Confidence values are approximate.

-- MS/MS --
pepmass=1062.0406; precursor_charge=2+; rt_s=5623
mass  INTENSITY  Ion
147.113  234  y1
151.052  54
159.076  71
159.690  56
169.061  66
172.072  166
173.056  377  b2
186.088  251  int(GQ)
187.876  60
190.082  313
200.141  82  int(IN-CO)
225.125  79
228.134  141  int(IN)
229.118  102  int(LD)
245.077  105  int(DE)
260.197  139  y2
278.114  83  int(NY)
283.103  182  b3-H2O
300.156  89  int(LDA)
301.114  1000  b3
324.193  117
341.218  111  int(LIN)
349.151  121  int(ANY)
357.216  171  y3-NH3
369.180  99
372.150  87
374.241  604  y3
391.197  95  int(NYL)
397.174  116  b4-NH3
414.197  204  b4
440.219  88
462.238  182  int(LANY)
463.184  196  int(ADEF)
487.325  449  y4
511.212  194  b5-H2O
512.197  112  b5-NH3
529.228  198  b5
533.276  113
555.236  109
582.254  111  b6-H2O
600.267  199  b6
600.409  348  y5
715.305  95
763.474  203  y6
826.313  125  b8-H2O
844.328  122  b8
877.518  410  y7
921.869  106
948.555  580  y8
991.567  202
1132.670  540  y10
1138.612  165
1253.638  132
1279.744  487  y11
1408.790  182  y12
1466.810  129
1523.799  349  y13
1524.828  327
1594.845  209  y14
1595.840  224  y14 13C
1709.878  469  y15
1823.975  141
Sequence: DGQLDADEFALANYLINLK
Confidence: 0.99
Mods: none | Theoretical neutral mass: 2122.0582 Da | Error: +4.0 ppm | Share of listed intensity explained: 78% | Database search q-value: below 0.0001

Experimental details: Apparently 1 µg total protein injected on a Q Exactive with a 12 cm column at room temperature; acetic acid may have been used in extraction. Peptides were generated by digestion with trypsin. Tandem mass spectra were obtained by HCD.